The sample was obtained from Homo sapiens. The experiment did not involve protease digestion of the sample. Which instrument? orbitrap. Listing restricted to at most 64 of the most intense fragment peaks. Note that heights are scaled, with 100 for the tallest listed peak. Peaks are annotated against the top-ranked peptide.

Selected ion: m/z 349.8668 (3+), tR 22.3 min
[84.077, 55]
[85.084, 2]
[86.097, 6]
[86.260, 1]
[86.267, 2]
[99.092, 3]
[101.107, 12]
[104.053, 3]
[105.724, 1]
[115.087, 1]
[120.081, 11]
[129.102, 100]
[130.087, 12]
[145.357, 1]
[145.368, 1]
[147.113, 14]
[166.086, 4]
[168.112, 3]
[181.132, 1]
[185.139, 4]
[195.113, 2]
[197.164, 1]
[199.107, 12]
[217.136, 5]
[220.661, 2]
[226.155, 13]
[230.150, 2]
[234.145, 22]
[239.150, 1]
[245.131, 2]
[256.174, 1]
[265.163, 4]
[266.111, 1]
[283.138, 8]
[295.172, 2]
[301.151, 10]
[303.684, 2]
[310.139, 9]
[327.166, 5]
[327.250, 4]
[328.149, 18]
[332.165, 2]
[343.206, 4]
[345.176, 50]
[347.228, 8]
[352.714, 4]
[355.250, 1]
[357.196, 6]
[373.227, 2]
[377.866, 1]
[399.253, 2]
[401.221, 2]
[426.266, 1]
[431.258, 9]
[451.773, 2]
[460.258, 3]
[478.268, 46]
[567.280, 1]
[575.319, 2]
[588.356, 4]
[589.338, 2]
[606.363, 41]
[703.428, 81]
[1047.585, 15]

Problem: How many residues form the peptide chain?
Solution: Number of residues: 9.

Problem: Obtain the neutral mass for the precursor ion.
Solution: The neutral mass is 1046.579 Da, from (m/z − 1.00728) × 3.

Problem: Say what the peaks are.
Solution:
  147.113 y1 +K
  234.145 y2 +S
  347.228 y3 +L
  478.268 y4 +M
  606.363 y5 +K
  303.684 y5^2
  230.150 b2 +KT
  345.176 b3 +D
  129.102 y1-H2O
  130.087 y1-NH3
  460.258 y4-H2O
  588.356 y5-H2O
  589.338 y5-NH3
  295.172 y5-NH3^2
  343.206 y6-H2O^2
  327.166 b3-H2O
  328.149 b3-NH3
  101.107 a1
  1047.585 precursor
  217.136 int(ML-CO)
  226.155 int(PK)
  245.131 int(ML)
  332.165 int(MLS)
  357.196 int(PKM)
  373.227 int(KML)
  86.097 imm. L/I
  104.053 imm. M

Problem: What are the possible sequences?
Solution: KTDPKMLSK, probability 0.99

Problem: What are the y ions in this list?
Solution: y1, y2, y3, y4 and y5.